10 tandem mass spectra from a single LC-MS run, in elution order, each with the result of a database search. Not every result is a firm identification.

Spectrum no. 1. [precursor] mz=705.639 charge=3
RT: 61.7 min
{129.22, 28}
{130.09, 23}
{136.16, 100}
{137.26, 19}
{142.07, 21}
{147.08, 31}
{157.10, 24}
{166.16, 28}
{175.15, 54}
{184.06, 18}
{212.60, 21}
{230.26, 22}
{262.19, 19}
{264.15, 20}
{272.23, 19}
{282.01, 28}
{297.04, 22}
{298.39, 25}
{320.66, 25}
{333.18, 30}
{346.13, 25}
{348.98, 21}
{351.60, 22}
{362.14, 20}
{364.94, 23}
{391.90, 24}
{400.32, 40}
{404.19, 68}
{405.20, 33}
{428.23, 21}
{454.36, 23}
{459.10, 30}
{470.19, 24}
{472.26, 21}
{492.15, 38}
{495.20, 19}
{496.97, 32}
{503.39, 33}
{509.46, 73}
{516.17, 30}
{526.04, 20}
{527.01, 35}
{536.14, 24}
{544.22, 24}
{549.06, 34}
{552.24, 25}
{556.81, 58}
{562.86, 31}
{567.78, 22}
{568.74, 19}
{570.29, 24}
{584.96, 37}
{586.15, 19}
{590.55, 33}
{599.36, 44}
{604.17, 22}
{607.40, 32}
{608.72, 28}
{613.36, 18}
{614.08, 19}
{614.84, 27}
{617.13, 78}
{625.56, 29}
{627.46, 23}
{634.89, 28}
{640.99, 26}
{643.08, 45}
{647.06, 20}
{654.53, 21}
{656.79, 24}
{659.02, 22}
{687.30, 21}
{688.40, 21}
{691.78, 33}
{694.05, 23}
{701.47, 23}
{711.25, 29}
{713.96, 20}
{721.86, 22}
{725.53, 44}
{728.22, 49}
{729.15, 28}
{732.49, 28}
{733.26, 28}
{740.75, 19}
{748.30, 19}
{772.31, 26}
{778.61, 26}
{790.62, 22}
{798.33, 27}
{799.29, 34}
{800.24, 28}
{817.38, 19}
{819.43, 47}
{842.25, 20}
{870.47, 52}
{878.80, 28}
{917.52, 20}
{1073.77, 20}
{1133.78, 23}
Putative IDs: none found

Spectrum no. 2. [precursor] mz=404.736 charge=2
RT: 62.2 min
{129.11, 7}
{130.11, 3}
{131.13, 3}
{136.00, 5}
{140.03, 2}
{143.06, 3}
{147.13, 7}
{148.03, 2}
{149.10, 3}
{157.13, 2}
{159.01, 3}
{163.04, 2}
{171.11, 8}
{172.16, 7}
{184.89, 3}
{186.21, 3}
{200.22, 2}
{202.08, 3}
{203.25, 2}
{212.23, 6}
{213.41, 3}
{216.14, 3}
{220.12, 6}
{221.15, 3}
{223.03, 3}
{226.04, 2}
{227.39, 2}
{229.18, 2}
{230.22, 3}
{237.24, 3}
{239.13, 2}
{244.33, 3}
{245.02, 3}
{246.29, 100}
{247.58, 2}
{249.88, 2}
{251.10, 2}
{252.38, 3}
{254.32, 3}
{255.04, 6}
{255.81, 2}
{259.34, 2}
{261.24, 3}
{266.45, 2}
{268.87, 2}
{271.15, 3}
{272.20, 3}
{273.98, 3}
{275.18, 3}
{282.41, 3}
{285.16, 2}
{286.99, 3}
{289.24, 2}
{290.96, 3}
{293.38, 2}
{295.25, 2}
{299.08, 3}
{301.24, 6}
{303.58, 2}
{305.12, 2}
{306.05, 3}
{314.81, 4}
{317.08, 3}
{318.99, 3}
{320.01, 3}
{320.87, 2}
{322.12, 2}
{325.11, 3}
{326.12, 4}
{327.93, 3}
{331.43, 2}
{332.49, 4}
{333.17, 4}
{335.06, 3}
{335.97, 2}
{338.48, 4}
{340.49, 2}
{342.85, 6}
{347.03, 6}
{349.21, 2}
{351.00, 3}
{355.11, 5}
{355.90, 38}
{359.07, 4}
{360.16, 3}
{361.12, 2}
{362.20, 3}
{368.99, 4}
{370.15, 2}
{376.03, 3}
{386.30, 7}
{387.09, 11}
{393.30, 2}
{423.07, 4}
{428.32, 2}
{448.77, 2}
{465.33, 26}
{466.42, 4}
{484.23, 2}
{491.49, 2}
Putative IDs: unassigned

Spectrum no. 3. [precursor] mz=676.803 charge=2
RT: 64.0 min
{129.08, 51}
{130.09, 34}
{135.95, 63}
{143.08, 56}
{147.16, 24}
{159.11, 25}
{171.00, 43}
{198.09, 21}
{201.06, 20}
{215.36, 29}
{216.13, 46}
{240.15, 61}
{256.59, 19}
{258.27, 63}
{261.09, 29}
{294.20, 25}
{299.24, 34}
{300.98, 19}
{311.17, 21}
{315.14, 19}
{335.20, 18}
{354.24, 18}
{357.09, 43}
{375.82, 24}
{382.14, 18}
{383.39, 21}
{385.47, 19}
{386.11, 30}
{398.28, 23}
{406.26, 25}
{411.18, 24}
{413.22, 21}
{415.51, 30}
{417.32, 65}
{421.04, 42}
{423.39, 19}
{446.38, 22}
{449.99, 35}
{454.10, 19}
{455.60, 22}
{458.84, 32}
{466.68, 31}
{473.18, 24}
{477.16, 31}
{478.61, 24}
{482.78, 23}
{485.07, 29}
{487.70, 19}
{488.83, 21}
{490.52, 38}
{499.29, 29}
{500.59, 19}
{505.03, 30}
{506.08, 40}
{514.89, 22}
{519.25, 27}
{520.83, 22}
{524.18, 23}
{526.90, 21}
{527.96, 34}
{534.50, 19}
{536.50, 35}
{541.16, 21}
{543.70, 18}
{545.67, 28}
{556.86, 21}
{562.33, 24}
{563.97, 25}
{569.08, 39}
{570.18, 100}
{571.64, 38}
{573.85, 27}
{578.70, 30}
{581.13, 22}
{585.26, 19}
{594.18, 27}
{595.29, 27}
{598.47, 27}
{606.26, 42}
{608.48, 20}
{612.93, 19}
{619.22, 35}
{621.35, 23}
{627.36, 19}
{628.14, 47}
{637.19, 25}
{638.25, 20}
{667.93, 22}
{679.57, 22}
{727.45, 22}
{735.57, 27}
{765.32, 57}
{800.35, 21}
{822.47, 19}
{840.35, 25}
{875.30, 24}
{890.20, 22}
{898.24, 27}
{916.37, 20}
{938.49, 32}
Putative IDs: not identified

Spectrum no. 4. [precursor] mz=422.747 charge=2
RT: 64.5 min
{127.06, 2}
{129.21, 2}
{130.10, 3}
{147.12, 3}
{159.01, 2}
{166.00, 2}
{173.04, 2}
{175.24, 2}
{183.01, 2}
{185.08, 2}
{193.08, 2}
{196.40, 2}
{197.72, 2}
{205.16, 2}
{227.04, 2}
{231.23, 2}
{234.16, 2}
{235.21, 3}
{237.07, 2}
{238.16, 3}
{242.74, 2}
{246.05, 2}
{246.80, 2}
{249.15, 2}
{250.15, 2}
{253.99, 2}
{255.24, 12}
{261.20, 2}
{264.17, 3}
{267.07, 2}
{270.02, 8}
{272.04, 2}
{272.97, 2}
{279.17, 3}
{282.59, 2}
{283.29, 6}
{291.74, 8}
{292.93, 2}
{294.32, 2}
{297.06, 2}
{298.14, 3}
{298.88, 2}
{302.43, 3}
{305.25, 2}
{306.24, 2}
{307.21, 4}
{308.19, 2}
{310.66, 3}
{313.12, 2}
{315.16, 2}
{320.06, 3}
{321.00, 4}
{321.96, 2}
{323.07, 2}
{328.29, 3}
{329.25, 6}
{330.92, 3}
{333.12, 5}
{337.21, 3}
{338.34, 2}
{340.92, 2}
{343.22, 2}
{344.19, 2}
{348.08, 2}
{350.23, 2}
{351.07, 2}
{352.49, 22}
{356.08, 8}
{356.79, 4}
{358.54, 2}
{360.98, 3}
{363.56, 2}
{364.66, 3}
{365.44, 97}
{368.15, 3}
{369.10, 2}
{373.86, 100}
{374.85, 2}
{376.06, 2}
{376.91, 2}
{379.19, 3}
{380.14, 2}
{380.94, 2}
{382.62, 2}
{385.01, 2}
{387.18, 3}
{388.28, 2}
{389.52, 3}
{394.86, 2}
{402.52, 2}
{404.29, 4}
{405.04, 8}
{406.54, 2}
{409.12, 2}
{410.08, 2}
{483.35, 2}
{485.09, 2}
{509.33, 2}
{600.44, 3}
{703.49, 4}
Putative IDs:
1. EILDLNK: doubtful, 30%
Ion assignments: 147.12 y1; 373.86 y3; 356.08 b3; 130.10 y1-NH3; 328.29 a3; 374.85 y3 isotope

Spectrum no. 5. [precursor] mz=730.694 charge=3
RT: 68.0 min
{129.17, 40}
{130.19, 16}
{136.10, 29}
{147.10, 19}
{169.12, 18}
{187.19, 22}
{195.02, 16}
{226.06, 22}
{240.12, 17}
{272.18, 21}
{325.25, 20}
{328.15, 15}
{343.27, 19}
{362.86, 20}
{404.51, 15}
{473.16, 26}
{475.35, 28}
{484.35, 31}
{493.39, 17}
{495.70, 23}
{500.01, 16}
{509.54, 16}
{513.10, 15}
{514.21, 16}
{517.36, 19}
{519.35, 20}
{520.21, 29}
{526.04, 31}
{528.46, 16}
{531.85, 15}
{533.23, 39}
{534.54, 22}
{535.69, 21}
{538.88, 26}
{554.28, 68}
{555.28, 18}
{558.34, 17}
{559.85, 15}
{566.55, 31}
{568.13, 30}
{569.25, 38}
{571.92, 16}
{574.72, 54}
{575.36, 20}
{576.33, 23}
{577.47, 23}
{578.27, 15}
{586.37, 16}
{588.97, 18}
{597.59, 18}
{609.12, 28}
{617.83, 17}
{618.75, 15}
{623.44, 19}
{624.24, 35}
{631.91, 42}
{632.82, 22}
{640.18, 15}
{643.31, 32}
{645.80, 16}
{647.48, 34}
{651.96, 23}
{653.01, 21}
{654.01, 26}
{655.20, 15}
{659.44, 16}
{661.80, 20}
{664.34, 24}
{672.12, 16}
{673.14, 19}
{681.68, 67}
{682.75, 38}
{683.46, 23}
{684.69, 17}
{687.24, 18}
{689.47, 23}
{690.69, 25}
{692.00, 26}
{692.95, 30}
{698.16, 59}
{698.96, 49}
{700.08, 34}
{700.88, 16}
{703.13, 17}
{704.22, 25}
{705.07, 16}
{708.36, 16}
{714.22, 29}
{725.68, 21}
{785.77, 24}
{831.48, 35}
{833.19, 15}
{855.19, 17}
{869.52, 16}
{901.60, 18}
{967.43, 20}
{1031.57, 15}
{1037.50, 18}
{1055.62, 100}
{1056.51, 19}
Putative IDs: unknown

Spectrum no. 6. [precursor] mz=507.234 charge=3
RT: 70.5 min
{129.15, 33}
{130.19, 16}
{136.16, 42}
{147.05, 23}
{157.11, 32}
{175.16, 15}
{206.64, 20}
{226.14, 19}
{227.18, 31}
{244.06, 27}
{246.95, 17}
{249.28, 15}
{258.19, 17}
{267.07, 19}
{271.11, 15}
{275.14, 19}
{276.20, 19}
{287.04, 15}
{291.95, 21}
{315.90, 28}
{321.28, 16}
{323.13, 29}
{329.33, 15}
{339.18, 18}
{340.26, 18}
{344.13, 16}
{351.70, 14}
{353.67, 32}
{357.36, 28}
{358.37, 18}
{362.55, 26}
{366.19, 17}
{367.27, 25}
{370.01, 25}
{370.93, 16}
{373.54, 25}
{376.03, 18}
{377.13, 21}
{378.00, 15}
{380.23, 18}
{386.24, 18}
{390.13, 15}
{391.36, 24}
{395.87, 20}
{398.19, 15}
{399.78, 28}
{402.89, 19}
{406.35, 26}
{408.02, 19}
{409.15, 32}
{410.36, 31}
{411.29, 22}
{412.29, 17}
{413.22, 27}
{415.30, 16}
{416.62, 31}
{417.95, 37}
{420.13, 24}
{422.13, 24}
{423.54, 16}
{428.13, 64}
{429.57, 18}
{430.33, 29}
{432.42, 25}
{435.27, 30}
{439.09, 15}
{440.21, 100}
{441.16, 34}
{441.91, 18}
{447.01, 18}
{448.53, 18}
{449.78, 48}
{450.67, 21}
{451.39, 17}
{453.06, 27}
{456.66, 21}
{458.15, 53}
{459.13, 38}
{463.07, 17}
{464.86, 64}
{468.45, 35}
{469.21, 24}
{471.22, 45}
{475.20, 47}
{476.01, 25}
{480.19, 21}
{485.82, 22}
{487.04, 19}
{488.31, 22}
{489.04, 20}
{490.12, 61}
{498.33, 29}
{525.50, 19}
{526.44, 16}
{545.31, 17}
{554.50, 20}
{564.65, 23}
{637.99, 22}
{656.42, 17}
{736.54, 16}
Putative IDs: unidentified

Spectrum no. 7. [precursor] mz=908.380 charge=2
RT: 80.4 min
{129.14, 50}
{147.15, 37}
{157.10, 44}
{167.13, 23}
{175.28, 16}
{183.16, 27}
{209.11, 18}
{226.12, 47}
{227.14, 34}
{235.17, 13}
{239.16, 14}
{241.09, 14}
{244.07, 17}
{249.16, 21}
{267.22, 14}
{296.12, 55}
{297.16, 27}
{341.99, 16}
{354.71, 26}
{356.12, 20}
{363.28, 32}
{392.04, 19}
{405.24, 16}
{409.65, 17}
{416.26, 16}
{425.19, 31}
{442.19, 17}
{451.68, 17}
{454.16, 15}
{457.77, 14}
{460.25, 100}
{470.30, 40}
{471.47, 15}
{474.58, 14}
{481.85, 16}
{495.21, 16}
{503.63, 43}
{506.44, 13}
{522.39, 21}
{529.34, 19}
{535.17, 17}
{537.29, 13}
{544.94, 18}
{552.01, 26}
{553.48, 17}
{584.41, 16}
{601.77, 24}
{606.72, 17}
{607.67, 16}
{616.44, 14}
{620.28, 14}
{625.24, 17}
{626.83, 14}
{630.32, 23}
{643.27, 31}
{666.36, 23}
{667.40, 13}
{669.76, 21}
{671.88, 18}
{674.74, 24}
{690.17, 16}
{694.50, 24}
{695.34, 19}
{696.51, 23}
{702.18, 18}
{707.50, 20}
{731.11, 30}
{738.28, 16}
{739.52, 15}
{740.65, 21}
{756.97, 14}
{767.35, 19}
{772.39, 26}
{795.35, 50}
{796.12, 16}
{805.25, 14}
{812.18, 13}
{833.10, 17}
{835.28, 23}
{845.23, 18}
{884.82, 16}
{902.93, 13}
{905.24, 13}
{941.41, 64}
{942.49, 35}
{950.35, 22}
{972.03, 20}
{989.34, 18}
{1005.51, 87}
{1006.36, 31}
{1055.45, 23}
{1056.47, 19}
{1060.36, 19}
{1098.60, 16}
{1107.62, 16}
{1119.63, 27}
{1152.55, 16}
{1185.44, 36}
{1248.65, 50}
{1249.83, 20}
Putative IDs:
1. SSS(ph)PEENPITSM(ox)PSEK: leaning, 80%
2. S(ph)SSPEENPITSM(ox)PSEK: doubtful, 10%
3. SS(ph)SPEENPITSM(ox)PSEK: doubtful, 5%
The fragments leave the site open.
Ion assignments for the leading candidate: 363.28 y3; 460.25 y4; 795.35 y7; 1005.51 y9; 503.63 y9²⁺; 1119.63 y10; 1248.65 y11; 341.99 b3; 129.14 y1-H2O; 157.10 b2-H2O; 244.07 b3-H3PO4; 470.30 b5-H3PO4; 147.15 y1 or a2; 471.47 b5-H3PO4 isotope; 1006.36 y9 isotope; 1249.83 y11 isotope

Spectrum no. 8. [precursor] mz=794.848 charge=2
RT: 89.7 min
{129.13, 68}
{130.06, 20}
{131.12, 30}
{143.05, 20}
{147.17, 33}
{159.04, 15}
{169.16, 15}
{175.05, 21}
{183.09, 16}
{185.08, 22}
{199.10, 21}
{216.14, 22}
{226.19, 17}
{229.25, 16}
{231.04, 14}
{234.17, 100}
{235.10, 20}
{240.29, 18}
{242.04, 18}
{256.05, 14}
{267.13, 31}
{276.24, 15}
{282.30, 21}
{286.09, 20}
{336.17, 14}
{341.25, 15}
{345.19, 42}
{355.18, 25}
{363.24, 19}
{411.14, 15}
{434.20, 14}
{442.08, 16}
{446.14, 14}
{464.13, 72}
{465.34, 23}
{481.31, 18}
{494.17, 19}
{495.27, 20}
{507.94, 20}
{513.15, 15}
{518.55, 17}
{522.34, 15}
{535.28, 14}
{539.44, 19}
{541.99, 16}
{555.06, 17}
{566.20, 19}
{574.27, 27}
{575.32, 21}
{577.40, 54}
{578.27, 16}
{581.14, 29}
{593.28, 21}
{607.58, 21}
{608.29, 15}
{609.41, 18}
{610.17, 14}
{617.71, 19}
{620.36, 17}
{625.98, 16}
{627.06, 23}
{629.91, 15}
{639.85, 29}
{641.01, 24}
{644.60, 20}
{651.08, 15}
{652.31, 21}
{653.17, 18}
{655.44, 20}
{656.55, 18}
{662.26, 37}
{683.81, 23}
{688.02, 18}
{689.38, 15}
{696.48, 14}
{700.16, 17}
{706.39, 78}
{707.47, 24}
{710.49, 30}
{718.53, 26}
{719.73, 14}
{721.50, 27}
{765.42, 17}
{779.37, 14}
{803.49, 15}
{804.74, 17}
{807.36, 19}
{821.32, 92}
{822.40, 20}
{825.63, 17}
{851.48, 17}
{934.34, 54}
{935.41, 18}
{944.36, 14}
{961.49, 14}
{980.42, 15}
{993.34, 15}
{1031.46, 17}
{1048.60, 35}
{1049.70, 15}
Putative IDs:
1. AST(ph)SNNLDELTESK: tentative, 55%
2. ASTS(ph)NNLDELTESK: doubtful, 35%
3. AS(ph)TSNNLDELTESK: doubtful, 10%
The fragments leave the site open.
Ion assignments for the leading candidate: 147.17 y1; 234.17 y2; 363.24 y3; 464.13 y4; 577.40 y5; 706.39 y6; 821.32 y7; 934.34 y8; 1048.60 y9; 159.04 b2; 129.13 y1-H2O; 710.49 y13-H3PO4²⁺; 242.04 b3-H3PO4; 131.12 a2; 513.15 a5; 578.27 y5 isotope; 707.47 y6 isotope; 822.40 y7 isotope; 935.41 y8 isotope; 1049.70 y9 isotope

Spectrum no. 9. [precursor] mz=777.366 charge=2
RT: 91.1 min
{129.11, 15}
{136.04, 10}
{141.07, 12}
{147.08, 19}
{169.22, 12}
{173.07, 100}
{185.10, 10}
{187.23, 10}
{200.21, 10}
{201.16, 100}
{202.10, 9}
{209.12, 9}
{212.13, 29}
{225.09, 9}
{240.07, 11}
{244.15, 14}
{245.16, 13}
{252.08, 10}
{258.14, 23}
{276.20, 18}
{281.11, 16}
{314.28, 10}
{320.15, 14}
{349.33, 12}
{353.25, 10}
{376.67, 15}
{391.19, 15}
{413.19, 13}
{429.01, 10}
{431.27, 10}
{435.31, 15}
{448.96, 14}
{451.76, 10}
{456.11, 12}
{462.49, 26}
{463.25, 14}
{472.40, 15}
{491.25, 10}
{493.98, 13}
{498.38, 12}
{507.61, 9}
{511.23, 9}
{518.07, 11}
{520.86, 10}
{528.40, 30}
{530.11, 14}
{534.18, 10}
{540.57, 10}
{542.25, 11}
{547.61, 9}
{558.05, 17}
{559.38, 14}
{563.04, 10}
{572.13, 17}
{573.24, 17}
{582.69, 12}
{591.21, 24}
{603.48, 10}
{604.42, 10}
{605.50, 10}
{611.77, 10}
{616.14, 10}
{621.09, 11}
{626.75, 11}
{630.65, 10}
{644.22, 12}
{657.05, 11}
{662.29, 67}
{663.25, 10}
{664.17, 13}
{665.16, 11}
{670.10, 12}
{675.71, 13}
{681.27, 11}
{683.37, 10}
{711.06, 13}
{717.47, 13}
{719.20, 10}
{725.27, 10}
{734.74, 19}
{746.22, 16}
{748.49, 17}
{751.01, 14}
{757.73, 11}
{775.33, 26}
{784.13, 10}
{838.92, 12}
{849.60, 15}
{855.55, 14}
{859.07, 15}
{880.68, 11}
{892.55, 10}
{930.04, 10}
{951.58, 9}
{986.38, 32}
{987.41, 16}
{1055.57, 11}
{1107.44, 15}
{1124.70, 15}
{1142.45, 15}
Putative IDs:
1. TVISS(ph)PNIAEADEK: leaning, 80%
2. TVIS(ph)SPNIAEADEK: doubtful, 20%
The fragments leave the site open.
Ion assignments for the leading candidate: 147.08 y1; 276.20 y2; 391.19 y3; 591.21 y5; 662.29 y6; 775.33 y7; 986.38 y9; 201.16 b2; 314.28 b3; 129.11 y1-H2O; 258.14 y2-H2O; 644.22 y6-H2O; 1055.57 y10-H3PO4; 1142.45 y11-H3PO4; 681.27 b7-H3PO4; 173.07 a2; 663.25 y6 isotope; 987.41 y9 isotope

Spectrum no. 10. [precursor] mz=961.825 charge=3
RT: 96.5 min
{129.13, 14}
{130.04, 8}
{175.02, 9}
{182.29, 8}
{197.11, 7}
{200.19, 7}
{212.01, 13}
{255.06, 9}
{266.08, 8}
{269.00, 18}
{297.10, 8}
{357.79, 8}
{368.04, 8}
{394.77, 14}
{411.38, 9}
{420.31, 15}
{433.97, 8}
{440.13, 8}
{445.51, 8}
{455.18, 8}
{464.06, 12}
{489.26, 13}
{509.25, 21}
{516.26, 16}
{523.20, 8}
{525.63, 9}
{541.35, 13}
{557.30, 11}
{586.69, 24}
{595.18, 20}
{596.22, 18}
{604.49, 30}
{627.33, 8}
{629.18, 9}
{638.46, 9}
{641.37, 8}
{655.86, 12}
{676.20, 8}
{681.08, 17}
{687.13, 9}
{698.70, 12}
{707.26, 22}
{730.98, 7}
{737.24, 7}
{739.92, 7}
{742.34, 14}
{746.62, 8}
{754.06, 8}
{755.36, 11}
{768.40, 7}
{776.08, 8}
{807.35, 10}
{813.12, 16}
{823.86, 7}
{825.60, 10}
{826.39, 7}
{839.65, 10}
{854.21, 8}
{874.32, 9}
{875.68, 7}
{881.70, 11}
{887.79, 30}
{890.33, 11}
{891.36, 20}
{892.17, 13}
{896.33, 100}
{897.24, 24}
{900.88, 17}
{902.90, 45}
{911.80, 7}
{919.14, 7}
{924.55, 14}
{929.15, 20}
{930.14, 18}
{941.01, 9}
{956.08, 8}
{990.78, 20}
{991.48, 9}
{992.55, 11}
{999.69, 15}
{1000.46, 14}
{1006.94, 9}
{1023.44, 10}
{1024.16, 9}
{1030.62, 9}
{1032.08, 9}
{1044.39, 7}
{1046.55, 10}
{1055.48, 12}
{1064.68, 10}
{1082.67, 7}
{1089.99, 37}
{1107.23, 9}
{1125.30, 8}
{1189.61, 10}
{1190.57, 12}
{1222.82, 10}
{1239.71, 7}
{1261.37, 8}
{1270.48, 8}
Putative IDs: no peptide assigned

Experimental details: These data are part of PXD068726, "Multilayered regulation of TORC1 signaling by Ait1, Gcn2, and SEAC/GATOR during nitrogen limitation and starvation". The sample was obtained from Saccharomyces cerevisiae. enzyme=trypsin. Mass spectrometer used: Orbitrap Fusion Lumos. Expect fragment mass errors of up to 0.5 m/z.